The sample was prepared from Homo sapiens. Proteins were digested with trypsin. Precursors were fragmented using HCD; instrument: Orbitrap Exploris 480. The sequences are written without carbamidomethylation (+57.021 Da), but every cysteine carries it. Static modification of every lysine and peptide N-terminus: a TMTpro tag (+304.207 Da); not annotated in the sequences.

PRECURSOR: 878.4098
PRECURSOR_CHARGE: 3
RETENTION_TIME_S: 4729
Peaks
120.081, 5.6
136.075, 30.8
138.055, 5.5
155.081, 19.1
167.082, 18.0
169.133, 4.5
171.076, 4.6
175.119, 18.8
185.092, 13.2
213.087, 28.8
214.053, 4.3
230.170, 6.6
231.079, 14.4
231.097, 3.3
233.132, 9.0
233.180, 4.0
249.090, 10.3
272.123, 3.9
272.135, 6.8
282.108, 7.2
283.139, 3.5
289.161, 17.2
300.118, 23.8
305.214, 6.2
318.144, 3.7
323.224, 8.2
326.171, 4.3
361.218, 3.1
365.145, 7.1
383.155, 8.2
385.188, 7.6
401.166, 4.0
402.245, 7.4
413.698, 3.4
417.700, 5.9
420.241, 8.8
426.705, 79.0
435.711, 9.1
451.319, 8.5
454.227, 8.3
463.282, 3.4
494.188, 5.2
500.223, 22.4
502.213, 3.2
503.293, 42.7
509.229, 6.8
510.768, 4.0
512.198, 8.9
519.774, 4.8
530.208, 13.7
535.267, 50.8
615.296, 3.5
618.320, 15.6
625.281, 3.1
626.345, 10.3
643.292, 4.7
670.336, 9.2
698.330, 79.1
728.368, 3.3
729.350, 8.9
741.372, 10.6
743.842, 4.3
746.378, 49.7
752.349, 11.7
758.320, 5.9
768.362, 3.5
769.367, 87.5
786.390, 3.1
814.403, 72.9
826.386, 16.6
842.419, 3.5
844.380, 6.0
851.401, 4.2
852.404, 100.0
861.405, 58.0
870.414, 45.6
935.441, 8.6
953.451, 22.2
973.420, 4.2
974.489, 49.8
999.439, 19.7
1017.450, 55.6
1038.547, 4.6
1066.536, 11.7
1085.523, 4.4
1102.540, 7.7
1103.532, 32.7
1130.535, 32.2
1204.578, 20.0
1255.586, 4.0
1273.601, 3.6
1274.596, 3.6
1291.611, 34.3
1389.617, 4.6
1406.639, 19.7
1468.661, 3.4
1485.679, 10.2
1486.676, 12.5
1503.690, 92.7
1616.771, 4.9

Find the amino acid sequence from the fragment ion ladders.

Precursor m/z 878.4098 at 3+ works out to 2632.208 Da neutral mass.

y series, C-terminal residue first, counted from water plus a proton (19.018):
y1 175.119: +156.101 = R
y2 289.161: +114.042 = N
y3 402.245: +113.084 = L/I
y4 503.293: +101.048 = T
y5 618.320: +115.027 = D
y6 746.378: +128.058 = Q
y7 861.405: +115.027 = D
y8 974.489: +113.084 = L/I
y9 1103.532: +129.043 = E
y10 1204.578: +101.046 = T
y11 1291.611: +87.033 = S
y12 1406.639: +115.028 = D
y13 1503.690: +97.051 = P
y14 1616.771: +113.081 = L/I
How far from the last y ion to MH+? 1016.44 = a stretch of undetermined residues

Here is the b series, read from the N-terminus and starting from a proton (1.007):
b1 420.241: +419.234 = a gap consistent with D, after taking off the terminal +304.21
b2 535.267: +115.026 = D
b3 698.330: +163.063 = Y
b4 769.367: +71.037 = A
b5 870.414: +101.047 = T
b6 1017.450: +147.036 = M(+15.99)
b7 1130.535: +113.085 = L/I

That gives [419.234]DYATM[Oxidation]LPDSTELDQDTLNR; these steps do not settle the rest. L = Leu or Ile.

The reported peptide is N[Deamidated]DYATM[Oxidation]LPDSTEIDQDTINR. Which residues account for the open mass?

419.234 Da is [TMTpro]-N[Deamidated], whose residues add up to 419.234.
Total: 2632.213 Da calculated, 2632.208 Da from the precursor.

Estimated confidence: 99%
Peaks accounted for: y1+ at 175.12; y2+ at 289.16; y3+ at 402.25; y4+ at 503.29; y5+ at 618.32; y6+ at 746.38; y7+ at 861.41; y8+ at 974.49; y9+ at 1103.53; y10+ at 1204.58; y11+ at 1291.61; y12+ at 1406.64; y13+ at 1503.69; y13++ at 752.35; y14+ at 1616.77; b1+ at 420.24; b2+ at 535.27; b3+ at 698.33; b4+ at 769.37; b5+ at 870.41; b6+ at 1017.45; b7+ at 1130.54; y2-NH3+ at 272.14; y6-H2O+ at 728.37; y6-NH3+ at 729.35; y7-NH3+ at 844.38; y9-H2O+ at 1085.52; y11-H2O+ at 1273.60; y12-NH3+ at 1389.62; y13-H2O+ at 1485.68; y13-NH3+ at 1486.68; y13-NH3++ at 743.84; b5-H2O+ at 852.40; b6-CH4SO+ at 953.45; b6-H2O+ at 999.44; b7-CH4SO+ at 1066.54; a3+ at 670.34; a4+ at 741.37; a5+ at 842.42; a7+ at 1102.54; int PD-CO at 185.09; int PD at 213.09; int TM[Oxidation]-H2O at 231.08; int TE at 231.10; int TM[Oxidation] at 249.09; int PDS-H2O at 282.11; int PDS at 300.12; int LPD at 326.17; int PDST at 401.17; int PDSTE at 530.21; int PDSTEI at 643.29; Y immonium at 136.08; cleaved tag at 305.21; y11-H2O+ isotope at 1274.60